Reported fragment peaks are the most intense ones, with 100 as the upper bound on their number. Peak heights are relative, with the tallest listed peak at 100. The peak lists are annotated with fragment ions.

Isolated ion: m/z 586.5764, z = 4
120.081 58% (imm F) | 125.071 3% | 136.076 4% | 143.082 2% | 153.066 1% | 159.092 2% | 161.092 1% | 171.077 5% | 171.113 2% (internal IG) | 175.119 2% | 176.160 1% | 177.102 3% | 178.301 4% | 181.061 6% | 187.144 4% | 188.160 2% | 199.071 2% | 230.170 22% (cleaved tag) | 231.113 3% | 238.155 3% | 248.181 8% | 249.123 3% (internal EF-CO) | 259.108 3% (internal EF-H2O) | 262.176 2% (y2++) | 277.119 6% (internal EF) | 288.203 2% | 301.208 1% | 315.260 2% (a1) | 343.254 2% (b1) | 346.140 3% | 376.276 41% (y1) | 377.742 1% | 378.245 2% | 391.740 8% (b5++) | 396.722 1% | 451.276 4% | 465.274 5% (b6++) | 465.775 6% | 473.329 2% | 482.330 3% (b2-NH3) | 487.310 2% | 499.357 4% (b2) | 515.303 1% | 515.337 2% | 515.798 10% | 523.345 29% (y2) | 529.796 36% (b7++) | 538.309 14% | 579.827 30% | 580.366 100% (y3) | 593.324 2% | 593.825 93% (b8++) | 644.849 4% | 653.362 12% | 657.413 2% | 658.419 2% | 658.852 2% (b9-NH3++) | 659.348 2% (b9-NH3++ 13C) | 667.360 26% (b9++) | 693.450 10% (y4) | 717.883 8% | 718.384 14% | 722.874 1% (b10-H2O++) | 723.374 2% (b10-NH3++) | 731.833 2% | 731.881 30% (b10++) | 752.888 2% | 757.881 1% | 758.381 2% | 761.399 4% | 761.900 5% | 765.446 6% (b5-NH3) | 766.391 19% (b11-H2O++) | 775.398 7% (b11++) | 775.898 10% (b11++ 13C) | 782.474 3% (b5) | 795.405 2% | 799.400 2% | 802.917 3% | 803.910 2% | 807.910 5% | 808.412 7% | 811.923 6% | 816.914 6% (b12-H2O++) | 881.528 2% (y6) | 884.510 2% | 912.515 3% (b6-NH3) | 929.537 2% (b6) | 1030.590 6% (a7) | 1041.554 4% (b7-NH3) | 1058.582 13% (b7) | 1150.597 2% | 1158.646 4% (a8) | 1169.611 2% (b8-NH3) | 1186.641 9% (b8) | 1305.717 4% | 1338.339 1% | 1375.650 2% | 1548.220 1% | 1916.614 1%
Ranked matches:
1) [+229.1629]-IRPGEFEQFESTIGFK[+229.1629] (confidence 99%)
Mods: a TMT 6/10/11-plex tag on the N-terminus and a TMT 6/10/11-plex tag on K16
Elemental formula: C103[13C]8H169N23[15N]2O30
Monoisotopic mass: 2342.2676 Da
Mass error: +3.8 ppm
Explained intensity: 71%
Cleavages seen: 13 of 15
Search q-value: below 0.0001

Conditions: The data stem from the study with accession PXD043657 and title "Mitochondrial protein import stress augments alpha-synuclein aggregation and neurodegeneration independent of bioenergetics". Sampled organism(s): Mus musculus. Sample conditions: material: spinal cord, Triton X-100 insoluble fraction; extract: 0.5% Triton X-100 insoluble fraction. Digestion was done with trypsin. Spectrometer: Orbitrap Fusion Lumos.